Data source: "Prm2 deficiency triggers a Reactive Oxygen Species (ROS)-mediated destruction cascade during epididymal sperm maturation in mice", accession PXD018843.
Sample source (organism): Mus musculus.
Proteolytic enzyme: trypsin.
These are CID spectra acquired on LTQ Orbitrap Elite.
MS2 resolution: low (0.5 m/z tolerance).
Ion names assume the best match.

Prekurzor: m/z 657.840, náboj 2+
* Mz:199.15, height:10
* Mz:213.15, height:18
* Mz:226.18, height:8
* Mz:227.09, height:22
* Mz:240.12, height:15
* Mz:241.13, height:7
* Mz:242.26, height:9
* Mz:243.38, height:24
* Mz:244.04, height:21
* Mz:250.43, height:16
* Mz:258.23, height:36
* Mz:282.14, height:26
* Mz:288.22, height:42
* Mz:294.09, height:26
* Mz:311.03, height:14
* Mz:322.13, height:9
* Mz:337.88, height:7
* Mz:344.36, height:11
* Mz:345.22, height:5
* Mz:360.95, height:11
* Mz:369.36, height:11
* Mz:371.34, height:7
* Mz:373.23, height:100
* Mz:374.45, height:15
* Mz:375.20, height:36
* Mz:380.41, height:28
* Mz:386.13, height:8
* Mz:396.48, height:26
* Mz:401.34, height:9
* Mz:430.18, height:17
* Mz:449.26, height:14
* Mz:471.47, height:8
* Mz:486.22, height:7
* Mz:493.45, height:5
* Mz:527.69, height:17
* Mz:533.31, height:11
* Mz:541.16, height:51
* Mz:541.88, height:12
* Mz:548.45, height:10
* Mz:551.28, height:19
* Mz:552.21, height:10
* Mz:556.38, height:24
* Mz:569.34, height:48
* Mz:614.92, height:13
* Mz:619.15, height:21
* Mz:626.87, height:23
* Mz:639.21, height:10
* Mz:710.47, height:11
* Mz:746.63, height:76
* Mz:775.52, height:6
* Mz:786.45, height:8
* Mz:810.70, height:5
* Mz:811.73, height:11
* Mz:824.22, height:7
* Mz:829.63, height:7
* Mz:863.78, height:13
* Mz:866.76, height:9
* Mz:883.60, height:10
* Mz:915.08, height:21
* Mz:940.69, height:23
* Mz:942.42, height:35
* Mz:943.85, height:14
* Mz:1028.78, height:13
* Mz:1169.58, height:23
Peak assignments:
y2-H2O: 258.23
b3: 288.22
y3: 373.23
b4: 375.20
y4: 486.22
b6-H2O: 551.28
b6: 569.34
y6: 746.63
b8: 829.63
y7: 883.60
y8: 940.69
b9: 942.42
Ranked matches:
1. SSISGHPYLPEK: 98%
Formula: C59H91N15O19
Backbone bonds with an ion: 6 of 11
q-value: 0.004
From protein: Sperm microtubule inner protein 6 (SPMIP6, Q2MH31)
Protein's organism: Mus musculus